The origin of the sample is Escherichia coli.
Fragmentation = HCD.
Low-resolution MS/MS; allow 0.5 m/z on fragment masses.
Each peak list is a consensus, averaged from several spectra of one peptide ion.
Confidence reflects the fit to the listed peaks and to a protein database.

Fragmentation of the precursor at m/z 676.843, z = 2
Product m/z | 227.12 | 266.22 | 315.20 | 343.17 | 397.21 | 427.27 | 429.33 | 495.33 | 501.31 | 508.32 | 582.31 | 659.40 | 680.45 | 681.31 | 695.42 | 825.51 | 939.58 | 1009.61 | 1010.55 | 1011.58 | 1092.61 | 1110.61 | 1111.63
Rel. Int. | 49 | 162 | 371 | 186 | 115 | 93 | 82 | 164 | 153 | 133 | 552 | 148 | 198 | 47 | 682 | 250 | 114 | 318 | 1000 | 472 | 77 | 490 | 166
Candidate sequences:
#1 VDGAWELSDNL[Label:13C(6)]K | 90%
Modifications: a heavy SILAC label on L11
Molecular formula: C53[13C]6H91N15O21
Theoretical neutral mass: 1351.6715 Da
Matched intensity: 62%
Bonds covered: 5 of 11
Protein: Alpha-2-macroglobulin (yfhM, P76578)
Protein's organism: Escherichia coli
Matched peaks: y2 = 266.22; a4 = 315.20; b4 = 343.17; y4 = 495.33; a5 = 501.31; y5 = 582.31; y6 = 695.42; y8 = 1010.55; y8+i = 1011.58